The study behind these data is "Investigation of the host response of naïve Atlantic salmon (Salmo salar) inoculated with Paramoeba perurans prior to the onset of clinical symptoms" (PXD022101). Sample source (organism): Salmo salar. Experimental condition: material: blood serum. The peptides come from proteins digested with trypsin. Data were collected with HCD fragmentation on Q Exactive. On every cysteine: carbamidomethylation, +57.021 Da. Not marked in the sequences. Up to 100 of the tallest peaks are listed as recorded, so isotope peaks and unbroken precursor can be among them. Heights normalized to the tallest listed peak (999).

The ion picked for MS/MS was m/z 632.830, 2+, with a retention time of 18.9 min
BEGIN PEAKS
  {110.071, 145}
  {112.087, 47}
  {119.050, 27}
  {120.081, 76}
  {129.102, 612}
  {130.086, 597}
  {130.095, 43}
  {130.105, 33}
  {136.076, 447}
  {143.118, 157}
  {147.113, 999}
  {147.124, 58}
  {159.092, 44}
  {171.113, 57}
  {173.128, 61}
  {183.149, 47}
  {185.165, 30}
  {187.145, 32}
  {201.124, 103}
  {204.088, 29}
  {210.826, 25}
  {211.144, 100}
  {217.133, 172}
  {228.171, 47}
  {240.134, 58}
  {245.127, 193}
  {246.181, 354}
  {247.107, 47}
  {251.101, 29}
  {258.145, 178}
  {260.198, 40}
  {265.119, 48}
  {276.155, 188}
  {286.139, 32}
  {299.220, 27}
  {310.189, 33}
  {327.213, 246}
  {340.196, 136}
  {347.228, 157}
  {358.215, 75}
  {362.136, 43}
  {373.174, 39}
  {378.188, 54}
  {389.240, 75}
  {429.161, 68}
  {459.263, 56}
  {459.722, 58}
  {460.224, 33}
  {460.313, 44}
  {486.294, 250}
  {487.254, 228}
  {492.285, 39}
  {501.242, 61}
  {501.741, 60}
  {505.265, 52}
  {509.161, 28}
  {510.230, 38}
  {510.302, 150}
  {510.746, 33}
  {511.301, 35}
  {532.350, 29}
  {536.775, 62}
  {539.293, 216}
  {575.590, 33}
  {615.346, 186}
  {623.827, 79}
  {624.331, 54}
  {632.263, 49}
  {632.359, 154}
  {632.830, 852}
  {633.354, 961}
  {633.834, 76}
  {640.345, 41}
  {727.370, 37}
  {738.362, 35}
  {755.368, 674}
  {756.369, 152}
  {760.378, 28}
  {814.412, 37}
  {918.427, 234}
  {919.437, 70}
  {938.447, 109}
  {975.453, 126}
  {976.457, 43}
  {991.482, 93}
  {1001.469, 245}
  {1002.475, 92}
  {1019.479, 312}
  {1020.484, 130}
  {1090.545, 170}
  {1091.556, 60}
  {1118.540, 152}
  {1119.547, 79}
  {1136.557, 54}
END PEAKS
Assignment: GLRPDTDYTVK (high, 99%)
Modified residues: none
Share of listed intensity explained: 64%
Bonds covered: 8 of 10
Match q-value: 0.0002
Neutral mass: 1263.645 Da
Order taken from the database: G1-L2, P4-D5
Peak identities: 112.087: immonium R-NH3; 129.102: y1-H2O; 130.086: y1-NH3; 130.105: y1-H2O+i; 136.076: immonium Y; 143.118: a2; 147.113: y1; 171.113: b2; 173.128: int. TV-CO; 201.124: int. TV; 228.171: y2-H2O; 246.181: y2; 247.107: int. YT-H2O; 265.119: int. YT; 299.220: a3; 310.189: b3-NH3; 327.213: b3; 347.228: y3; 378.188: b7²⁺; 429.161: int. PDTD; 459.722: b8²⁺; 460.224: b8²⁺+i; 492.285: y4-H2O; 501.242: b9-H2O²⁺; 501.741: b9-H2O²⁺+i; 511.301: a5; 539.293: b5; 623.827: precursor-H2O²⁺; 624.331: precursor-H2O²⁺+i; 632.830: precursor²⁺; 640.345: b6; 727.370: a7; 755.368: b7; 756.369: b7+i; 918.427: b8; 919.437: b8+i; 938.447: y8; 991.482: a9; 1001.469: b9-H2O; 1002.475: b9-H2O+i; 1019.479: b9; 1020.484: b9+i; 1090.545: a10; 1091.556: a10+i; 1118.540: b10; 1119.547: b10+i